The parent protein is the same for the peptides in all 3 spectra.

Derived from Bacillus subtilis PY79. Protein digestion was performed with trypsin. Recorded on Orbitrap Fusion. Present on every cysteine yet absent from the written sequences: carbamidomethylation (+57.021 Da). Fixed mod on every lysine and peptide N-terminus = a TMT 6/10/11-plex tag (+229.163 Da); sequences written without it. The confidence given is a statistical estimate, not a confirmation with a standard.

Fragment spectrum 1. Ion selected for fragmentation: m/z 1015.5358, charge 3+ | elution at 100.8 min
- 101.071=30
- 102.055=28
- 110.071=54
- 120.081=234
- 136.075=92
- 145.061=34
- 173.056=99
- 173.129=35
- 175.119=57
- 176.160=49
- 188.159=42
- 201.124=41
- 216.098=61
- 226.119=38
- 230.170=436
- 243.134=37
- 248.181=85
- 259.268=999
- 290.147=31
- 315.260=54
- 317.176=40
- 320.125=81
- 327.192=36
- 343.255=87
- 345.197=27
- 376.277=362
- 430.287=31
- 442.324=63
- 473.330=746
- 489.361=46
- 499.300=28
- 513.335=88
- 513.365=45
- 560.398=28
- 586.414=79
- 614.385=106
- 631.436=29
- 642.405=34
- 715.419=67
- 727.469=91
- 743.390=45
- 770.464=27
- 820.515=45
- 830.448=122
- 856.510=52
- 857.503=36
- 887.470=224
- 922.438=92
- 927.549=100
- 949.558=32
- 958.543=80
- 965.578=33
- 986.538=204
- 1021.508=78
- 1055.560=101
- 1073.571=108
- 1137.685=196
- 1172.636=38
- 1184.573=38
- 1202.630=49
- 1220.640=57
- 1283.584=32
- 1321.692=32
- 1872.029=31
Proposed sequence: IVASDDGVSFTGSDSDISIESFIPK [high, 90%]
Fragment assignments: {"E immonium": 102.06, "F immonium": 120.08, "int. GS": 145.06, "int. DG": 173.06, "int. IS-28": 173.13, "int. IS": 201.12, "intact tag": 230.17, "int. IE": 243.13, "a1": 315.26, "b1": 343.26, "y1": 376.28, "b2": 442.32, "y2": 473.33, "b3": 513.37, "y3": 586.41, "b5": 715.42, "y5": 820.52, "b6": 830.45, "b7": 887.47, "y6": 949.56, "a8": 958.54, "b8": 986.54, "y17-17^2": 1021.51, "b9-18": 1055.56, "b9": 1073.57, "b10-18": 1202.63, "b10": 1220.64, "b11": 1321.69}

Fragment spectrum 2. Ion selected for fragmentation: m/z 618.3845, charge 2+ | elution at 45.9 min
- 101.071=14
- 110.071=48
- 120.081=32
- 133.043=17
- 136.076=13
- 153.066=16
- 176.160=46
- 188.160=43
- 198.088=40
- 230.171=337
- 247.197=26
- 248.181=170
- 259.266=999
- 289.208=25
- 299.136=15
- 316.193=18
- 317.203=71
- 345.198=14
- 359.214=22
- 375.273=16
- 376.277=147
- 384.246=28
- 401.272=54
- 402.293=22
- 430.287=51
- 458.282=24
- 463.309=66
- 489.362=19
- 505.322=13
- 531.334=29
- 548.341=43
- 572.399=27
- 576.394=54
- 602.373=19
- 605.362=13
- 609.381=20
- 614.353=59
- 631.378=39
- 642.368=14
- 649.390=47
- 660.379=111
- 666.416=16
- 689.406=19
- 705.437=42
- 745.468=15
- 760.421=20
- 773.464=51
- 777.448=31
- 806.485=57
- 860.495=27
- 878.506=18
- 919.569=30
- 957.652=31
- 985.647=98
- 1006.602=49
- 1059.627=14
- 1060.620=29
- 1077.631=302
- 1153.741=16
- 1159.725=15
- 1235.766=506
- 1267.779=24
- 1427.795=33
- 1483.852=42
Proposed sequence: SLTELSK [very high, 99%]
Fragment assignments: {"intact tag": 230.17, "a1": 289.21, "b1": 317.20, "y1": 376.28, "a2": 402.29, "b2": 430.29, "y2": 463.31, "b3": 531.33, "y3": 576.39, "parent-18^2": 609.38, "b4-18": 642.37, "b4": 660.38, "y4": 705.44, "a5": 745.47, "b5": 773.46, "y5": 806.49, "b6": 860.50, "y6": 919.57, "parent": 1235.77}

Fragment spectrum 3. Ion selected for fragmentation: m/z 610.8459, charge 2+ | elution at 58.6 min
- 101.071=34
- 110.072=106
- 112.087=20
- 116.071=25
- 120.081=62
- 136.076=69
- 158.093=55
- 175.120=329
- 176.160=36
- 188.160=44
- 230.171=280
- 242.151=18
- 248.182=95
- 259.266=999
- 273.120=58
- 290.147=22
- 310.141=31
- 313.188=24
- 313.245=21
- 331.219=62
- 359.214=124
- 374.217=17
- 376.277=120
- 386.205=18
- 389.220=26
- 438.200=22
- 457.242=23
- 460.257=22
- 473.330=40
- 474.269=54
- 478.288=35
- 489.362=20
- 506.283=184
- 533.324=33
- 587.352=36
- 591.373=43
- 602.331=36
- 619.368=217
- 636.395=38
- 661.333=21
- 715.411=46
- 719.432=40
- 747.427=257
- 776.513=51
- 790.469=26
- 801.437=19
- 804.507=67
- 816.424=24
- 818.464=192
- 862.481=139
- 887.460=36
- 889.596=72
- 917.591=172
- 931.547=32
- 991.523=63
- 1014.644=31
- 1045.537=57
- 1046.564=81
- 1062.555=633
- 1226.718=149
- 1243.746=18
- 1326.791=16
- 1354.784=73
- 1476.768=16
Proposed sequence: EFLQAIDR [very high, 99%]
Fragment assignments: {"Q immonium": 101.07, "R-17 immonium": 112.09, "F immonium": 120.08, "y1-17": 158.09, "y1": 175.12, "intact tag": 230.17, "y2-17": 273.12, "y2": 290.15, "int. LQA": 313.19, "a1": 331.22, "b1": 359.21, "y3-17": 386.21, "int. FLQ": 389.22, "y4-17": 457.24, "int. FLQA": 460.26, "y4": 474.27, "a2": 478.29, "b2": 506.28, "a3": 591.37, "y5": 602.33, "b3": 619.37, "y6": 715.41, "a4": 719.43, "b4": 747.43, "a5": 790.47, "b5-17": 801.44, "b5": 818.46, "y7": 862.48, "b6": 931.55}

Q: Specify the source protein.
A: Beta sliding clamp (dnaN, P05649).

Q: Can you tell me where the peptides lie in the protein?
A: IVASDDGVSFTGSDSDISIESFIPK (35-59), SLTELSK (207-213), EFLQAIDR (270-277).

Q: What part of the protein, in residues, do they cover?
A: Coverage 11% (40/378 residues).